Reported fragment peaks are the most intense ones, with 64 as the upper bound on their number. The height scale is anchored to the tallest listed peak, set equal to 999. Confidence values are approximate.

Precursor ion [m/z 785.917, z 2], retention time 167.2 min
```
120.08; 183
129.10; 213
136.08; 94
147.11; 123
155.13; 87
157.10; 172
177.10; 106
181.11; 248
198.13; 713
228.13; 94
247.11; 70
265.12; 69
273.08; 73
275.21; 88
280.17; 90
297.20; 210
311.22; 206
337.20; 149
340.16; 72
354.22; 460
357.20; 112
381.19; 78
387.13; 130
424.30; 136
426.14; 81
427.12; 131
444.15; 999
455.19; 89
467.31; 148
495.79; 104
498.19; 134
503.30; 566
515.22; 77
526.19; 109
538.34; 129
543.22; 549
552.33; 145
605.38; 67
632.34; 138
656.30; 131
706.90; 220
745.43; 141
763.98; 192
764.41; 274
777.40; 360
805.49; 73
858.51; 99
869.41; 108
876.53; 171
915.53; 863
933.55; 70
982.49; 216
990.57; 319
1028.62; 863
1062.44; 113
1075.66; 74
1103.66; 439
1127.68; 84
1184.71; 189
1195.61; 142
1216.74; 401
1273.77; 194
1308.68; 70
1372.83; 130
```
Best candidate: (+43.01)-DNNGVIGLLEPMKK (confident, 99%)
Chemical formula: C67H115N19O22S | Share of listed intensity explained: 49% | Bond coverage: 12 of 13 | Source protein: Regulator of chromosome condensation (RCC1, P18754) | Position in protein: 148-161 | Protein's organism: Homo sapiens | Observed mass: 1569.819 Da
What each peak is: {"129.10": "y1-H2O", "147.11": "y1", "157.10": "internal-GV", "273.08": "b2", "275.21": "y2", "357.20": "internal-PMK", "387.13": "b3", "426.14": "b4-H2O", "427.12": "b4-NH3", "444.15": "b4", "503.30": "y4", "515.22": "a5", "526.19": "b5-NH3", "543.22": "b5", "632.34": "y5", "656.30": "b6", "706.90": "y13 2+", "745.43": "y6", "777.40": "precursor-NH3 2+", "858.51": "y7", "915.53": "y8", "1028.62": "y9", "1127.68": "y10", "1184.71": "y11"}

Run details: This one is from Homo sapiens. Proteins were proteolysed with trypsin. Fragmentation used: HCD.